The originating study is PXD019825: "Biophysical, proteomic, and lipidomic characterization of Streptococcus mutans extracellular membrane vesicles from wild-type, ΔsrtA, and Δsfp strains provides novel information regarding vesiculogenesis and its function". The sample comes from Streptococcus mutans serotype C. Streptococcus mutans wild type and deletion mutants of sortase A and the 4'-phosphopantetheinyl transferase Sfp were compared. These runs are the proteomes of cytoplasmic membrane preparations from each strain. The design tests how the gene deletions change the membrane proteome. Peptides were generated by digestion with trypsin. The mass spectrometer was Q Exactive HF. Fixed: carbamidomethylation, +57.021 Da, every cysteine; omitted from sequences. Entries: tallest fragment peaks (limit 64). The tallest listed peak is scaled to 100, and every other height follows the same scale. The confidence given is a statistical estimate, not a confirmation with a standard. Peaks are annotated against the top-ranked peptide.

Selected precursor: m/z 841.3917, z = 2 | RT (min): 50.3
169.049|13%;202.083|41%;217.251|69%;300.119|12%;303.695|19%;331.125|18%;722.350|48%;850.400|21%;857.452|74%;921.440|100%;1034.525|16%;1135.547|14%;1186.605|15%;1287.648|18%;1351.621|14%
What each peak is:
b2	202.08
b3	331.13
y6	722.35
y7	850.40
y8	921.44
y9	1034.53
y11-CH4SO	1186.61
y12-CH4SO	1287.65
Possible peptides:
1) NSETDTIAQAELM[+15.9949]SR (fairly confident, 90%)
Bonds covered: 6 of 14; Protein: DNA gyrase subunit A (gyrA, A0A0D6A8N6); Position in protein: 401-415; Stretches of unproven order: N1-S2, T4-T6, A10-R15